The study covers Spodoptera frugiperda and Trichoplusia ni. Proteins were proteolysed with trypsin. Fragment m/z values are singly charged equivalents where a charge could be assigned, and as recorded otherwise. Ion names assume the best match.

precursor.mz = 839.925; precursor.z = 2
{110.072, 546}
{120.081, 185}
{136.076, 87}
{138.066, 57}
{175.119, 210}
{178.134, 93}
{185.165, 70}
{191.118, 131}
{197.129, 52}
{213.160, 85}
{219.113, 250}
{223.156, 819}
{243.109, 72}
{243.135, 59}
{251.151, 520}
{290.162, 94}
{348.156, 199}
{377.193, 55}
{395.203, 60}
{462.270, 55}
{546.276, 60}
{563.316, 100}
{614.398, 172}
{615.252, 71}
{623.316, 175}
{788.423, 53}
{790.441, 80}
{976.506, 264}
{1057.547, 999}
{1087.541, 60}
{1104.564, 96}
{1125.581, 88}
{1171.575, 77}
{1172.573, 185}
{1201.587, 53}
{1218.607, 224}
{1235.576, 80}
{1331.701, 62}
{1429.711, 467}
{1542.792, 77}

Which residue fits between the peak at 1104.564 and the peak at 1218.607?
The spacing comes out at 114.043. That corresponds to asparagine (N), residue mass 114.043.

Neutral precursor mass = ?
Computed: 1677.835 Da. Method: (m/z − 1.00728) × 2.

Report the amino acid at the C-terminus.
It is arginine (R).

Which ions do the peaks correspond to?
175.119 = y1 +R, 462.270 = y4 +SSL, 563.316 = y5 +T, 790.441 = y7 +NI, 976.506 = y9 +GE, 1104.564 = y10 +Q, 1218.607 = y11 +N, 1331.701 = y12 +I, 219.113 = b2 +FA, 348.156 = b3 +E, 1087.541 = y10-NH3, 1201.587 = y11-NH3, 191.118 = a2, 120.081 = immonium F

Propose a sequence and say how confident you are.
* FAEINQGENITSSLR [high, 99%]

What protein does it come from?
Adenylyl cyclase-associated protein (LOC118271515, A0A9R0D7G0, Spodoptera frugiperda), residues 541 to 555.